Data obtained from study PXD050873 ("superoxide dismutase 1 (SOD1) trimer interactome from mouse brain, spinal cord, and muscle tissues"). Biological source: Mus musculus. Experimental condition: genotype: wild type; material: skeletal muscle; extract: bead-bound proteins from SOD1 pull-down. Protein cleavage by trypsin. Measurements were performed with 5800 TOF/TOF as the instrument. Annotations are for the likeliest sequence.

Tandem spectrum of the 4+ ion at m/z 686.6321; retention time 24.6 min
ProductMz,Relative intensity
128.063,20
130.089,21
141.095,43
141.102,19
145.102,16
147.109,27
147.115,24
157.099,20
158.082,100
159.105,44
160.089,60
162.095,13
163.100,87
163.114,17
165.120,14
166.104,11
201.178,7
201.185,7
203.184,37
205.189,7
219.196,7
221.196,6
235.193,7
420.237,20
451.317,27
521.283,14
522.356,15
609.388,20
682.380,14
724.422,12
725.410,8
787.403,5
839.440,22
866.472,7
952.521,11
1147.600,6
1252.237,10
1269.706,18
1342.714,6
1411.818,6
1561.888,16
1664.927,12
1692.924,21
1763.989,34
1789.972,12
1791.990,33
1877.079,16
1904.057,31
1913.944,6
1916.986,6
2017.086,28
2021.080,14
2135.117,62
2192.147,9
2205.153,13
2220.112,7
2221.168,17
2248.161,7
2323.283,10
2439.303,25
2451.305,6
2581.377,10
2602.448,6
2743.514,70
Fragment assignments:
- y1 +K(+304.21), 451.32
- y2 +A, 522.36
- y3 +S, 609.39
- y4 +D, 724.42
- y5 +D, 839.44
- y6 +L, 952.52
- b1 +(+304.21)-D, 420.24
- b2 +T, 521.28
- b8, 1561.89
- b9 +M, 1692.92
- b10 +V, 1791.99
- b13 +LDD, 2135.12
- b14-NH3, 2205.15
- a9, 1664.93
- a10, 1763.99
- prec-NH3++++, 682.38
- prec, 2743.51
Putative IDs:
1) (+304.21)-DTPPK(+304.21)REEMVLDDSAK(+304.21), 99%
PTMs: an iTRAQ 8-plex tag on the N-terminus, an iTRAQ 8-plex tag on K5 and an iTRAQ 8-plex tag on K16; Molecular formula: C97[13C]21H199N30[15N]3O38S; Calculated monoisotopic mass: 2742.4990 Da; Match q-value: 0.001; Organism: Mus musculus; Precursor neutral mass: 2742.499 Da; Order not fixed by the main ion series: P3-E8